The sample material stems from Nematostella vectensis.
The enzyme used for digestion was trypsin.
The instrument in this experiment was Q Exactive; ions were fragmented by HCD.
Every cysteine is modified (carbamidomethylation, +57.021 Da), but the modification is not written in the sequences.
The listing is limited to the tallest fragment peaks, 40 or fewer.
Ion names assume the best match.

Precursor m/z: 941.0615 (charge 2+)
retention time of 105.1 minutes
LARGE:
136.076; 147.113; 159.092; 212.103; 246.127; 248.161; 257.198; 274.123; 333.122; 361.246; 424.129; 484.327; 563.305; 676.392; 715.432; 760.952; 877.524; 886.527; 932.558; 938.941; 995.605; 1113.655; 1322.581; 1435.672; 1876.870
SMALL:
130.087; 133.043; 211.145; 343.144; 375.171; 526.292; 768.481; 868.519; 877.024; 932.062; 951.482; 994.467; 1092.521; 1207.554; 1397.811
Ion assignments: {"130.09": "y1-NH3", "147.11": "y1", "211.15": "internal-IP", "248.16": "y2", "257.20": "b2", "361.25": "y3", "484.33": "b5", "526.29": "internal-PILSD", "563.31": "y5", "676.39": "y6", "760.95": "b15^2", "768.48": "b8", "868.52": "y8-H2O", "877.02": "y17^2", "877.52": "y17^2 isotope", "886.53": "y8", "932.06": "parent-H2O^2", "932.56": "parent-NH3^2", "995.61": "b10", "1113.66": "y10", "1397.81": "y13"}
Top candidate: KKGGIGNINIPILSDLTK (almost certain, 99%)
Modified residues: none | Chemical formula: C84H149N23O25 | Monoisotopic mass: 1880.1095 Da | Error: -0.6 ppm | Matched intensity: 52% | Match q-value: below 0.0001 | Precursor neutral mass: 1880.108 Da | Order not fixed by the main ion series: G3-I5, G6-I8, N9-I10, P11-I12, S14-D15